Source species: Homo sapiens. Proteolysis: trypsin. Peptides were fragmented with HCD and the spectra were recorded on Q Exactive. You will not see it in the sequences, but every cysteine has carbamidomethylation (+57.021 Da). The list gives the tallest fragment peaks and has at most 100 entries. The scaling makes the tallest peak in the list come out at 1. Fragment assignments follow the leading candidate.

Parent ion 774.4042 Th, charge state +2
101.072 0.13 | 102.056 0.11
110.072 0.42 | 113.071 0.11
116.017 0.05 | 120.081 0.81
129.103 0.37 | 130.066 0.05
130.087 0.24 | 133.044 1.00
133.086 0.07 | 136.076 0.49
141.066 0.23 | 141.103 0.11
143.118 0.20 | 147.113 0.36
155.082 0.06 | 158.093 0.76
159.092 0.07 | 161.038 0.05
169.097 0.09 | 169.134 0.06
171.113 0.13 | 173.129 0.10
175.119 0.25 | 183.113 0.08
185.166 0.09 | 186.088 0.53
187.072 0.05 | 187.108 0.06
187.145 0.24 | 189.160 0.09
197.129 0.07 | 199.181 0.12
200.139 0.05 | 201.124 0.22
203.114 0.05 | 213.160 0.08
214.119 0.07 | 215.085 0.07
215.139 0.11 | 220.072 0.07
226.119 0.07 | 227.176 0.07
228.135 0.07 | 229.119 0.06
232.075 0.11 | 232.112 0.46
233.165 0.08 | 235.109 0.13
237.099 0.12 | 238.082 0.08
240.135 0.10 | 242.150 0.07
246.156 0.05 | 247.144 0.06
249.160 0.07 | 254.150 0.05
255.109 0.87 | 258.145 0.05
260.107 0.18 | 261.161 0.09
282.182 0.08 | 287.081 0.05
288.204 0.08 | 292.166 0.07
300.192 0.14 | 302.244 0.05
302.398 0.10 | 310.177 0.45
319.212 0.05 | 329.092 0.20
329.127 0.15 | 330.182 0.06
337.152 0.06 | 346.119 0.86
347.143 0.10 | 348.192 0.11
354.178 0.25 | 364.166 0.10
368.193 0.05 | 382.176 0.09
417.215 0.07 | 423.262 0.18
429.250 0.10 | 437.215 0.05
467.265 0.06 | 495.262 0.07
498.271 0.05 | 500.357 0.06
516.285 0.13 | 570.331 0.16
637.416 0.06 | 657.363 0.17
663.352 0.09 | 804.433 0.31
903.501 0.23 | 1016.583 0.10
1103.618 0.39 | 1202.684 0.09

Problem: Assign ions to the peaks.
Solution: y1 147.11, y2 310.18, y3 423.26, y4 570.33, y5 657.36, y6 804.43, y7 903.50, y8 1016.58, y9 1103.62, y10 1202.68, b2 186.09, b3 346.12, y1-18 129.10, y1-17 130.09, y2-18 292.17, b3-17 329.09, a2 158.09, internal-VSL-18 282.18, internal-VSL 300.19, internal-SFL-18 330.18, internal-SFL 348.19, internal-FSF-18 364.17, internal-FSF 382.18, internal-FSFL 495.26, imm(F) 120.08, imm(C(cam)) 133.04, imm(Y) 136.08

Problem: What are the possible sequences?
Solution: NACVSLVFSFLYK
Match probability: 0.99

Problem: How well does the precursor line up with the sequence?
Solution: With a calculated m/z of 774.4000, the error comes to +5.5 ppm.

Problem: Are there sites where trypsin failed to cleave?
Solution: No site was missed.

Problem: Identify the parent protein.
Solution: AP-1 complex subunit mu-1 (AP1M1, Q9BXS5), residues 74 to 86.

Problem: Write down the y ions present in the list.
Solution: y1, y2, y3, y4, y5, y6, y7, y8, y9 and y10.